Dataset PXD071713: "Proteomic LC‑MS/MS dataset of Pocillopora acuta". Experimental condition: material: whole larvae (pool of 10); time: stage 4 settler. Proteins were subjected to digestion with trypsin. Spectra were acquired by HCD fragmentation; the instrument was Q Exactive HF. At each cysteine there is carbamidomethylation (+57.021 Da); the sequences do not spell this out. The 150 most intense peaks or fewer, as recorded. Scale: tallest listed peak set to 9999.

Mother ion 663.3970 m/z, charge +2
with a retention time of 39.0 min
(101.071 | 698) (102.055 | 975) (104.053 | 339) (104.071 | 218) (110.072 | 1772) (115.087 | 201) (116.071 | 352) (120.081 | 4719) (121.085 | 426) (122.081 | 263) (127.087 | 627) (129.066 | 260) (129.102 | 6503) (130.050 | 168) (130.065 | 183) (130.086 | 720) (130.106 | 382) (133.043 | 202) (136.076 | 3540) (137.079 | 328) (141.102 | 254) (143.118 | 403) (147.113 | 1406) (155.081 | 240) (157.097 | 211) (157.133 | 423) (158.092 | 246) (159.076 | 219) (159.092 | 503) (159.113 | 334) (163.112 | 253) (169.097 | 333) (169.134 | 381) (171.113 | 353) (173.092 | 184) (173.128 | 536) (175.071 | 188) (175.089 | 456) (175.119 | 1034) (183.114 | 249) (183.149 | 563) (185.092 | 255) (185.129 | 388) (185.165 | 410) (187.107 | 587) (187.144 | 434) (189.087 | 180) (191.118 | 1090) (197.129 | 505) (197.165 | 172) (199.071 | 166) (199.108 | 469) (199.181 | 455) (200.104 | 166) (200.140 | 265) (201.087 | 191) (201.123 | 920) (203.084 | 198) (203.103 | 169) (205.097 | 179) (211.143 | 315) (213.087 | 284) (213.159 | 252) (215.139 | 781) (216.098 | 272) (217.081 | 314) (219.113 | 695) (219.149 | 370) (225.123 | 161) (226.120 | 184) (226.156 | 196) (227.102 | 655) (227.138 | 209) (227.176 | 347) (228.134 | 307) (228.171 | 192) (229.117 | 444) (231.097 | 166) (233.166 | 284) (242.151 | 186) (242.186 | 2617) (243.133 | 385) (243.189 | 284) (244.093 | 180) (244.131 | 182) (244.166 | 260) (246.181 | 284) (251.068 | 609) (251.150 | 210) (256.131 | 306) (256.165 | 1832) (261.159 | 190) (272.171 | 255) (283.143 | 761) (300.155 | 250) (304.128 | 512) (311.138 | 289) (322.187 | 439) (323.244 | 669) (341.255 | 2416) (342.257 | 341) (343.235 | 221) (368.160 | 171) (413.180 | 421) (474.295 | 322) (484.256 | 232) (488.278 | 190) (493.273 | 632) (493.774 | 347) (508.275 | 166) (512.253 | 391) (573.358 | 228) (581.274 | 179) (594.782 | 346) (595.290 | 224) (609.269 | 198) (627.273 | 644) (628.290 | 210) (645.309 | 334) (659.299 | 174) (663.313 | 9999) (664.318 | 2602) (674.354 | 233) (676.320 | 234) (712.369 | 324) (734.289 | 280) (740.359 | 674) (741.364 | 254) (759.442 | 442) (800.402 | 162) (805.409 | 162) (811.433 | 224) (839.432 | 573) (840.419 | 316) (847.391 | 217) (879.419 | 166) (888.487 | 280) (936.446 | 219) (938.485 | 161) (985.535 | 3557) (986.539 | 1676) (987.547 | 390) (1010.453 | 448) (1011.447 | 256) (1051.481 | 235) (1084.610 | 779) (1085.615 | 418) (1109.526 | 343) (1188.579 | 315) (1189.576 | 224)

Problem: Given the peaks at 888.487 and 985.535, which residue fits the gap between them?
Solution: The step is 97.048; proline (P) has residue mass 97.053 and matches it.

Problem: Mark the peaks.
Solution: y1-H2O = 129.10, y8 = 985.54, b2 = 242.19, b3 = 341.26, y8 isotope = 986.54, y1 = 147.11, imm. E = 102.06, y9 = 1084.61, y1-NH3 = 130.09, PEWVDL internal = 740.36, b3-H2O = 323.24, PEWVD internal = 627.27, y8++ = 493.27, imm. W = 159.09, y6 = 759.44, PEW internal = 413.18, y9 isotope = 1085.62, VPEW internal = 512.25, y8 2nd isotope = 987.55, y8++ isotope = 493.77, b3 isotope = 342.26, y4 = 474.30, y2 = 246.18, b2 isotope = 243.19, y7 = 888.49, PEWVDL internal isotope = 741.36, y5 = 573.36, y2-H2O = 228.17

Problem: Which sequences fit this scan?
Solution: LKVPEWVDLVK
Reliability: 99%
Alternative assignments: none

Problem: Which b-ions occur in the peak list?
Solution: b2 and b3.

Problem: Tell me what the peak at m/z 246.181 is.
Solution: At m/z 246.181: y2, corresponding to the last 2 residues (VK), charge 1+.